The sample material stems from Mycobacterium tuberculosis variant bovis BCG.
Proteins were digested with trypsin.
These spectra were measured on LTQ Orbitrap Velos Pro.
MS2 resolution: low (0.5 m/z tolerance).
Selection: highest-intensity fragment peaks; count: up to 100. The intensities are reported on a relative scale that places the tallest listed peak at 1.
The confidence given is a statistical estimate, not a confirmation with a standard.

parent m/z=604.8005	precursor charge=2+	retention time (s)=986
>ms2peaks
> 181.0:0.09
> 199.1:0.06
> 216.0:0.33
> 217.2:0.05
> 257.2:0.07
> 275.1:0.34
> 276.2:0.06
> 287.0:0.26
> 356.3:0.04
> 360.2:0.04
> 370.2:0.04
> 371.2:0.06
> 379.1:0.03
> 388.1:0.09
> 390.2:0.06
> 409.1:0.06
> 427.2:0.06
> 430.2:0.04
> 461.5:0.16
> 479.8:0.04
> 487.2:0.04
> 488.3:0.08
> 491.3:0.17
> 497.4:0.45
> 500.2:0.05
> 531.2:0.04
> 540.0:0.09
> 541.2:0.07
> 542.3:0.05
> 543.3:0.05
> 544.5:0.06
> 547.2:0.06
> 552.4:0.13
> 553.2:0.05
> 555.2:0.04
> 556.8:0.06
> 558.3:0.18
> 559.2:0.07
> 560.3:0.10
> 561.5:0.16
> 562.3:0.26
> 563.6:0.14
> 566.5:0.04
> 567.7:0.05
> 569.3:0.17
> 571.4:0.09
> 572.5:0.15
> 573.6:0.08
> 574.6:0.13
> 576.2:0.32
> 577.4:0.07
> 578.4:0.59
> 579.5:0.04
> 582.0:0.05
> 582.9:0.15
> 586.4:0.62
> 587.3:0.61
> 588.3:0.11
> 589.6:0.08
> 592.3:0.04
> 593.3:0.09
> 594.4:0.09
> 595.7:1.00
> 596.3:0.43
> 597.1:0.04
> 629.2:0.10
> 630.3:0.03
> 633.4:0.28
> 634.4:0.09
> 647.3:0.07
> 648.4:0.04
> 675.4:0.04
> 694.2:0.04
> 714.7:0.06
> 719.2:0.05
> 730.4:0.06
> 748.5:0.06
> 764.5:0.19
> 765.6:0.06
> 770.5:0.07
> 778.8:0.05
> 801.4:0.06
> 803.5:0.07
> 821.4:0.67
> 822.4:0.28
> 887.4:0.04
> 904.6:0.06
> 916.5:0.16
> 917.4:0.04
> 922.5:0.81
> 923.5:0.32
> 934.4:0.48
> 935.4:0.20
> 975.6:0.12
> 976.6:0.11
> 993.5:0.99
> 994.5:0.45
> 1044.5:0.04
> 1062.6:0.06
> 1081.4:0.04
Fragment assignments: b2-NH3 199.1, b2 216.0, y2-H2O 257.2, y2 275.1, b3 287.0, a4 360.2, b4-H2O 370.2, b4-NH3 371.2, b4 388.1, y3 390.2, b5-H2O 427.2, y10^2 497.4, y11-H2O^2 552.4, b6-H2O 558.3, y11^2 561.5, y5 562.3, b6 576.2, precursor-H2O^2 595.7, b7-H2O 629.2, y6 633.4, y6 13C 634.4, b7 647.3, b7 13C 648.4, y7 764.5, y7 13C 765.6, b9-H2O 801.4, y8 821.4, y8 13C 822.4, y9 922.5, y9 13C 923.5, b10 934.4, b10 13C 935.4, y10 993.5, y10 13C 994.5, b11-H2O 1044.5
Candidate: SQATGMATADKK
Confidence: secure, 99%
Other possibilities: none in contention
Mods: none; Calculated mass: 1207.5867 Da; Error: -0.2 ppm; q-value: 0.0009; Protein: Trehalose monomycolate exporter MmpL3 (mmpL3, P9WJV5); Residues: 115-126; Protein's organism: Mycobacterium tuberculosis; Neutral mass: 1207.586 Da; Termini: one end was not made by the enzyme; Residues the ladder does not order: T8-A9